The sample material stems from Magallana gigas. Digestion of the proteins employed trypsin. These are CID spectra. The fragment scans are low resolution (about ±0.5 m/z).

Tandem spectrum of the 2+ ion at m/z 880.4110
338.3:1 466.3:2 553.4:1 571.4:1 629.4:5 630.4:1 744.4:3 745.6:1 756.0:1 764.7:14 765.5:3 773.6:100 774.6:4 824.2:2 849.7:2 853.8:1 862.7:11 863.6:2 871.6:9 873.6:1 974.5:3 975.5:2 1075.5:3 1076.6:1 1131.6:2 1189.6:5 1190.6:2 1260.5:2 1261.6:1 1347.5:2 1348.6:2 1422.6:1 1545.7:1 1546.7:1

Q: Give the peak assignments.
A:
- 773.6: y13 2+
- 764.7: y13-H2O 2+
- 871.6: precursor-H2O 2+
- 629.4: y4
- 1189.6: y9
- 974.5: y7
- 744.4: y5
- 1075.5: y8
- 1260.5: y10
- 1190.6: y9 M+1
- 466.3: y3
- 1131.6: b11
- 975.5: y7 M+1
- 338.3: y2
- 1261.6: y10 M+1
- 630.4: y4 M+1
- 745.6: y5 M+1
- 571.4: b6
- 553.4: b6-H2O
- 1076.6: y8 M+1

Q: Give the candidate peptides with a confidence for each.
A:
  LTPTSANTTEDYQYR, 0.99

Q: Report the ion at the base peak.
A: The peak at m/z 773.6 belongs to y13 2+, i.e. the last 13 residues (PTSANTTEDYQYR), charge 2+.

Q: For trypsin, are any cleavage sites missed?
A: Missed sites: 0.

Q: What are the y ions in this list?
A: y2, y3, y4, y5, y7, y8, y9, y10 and y13.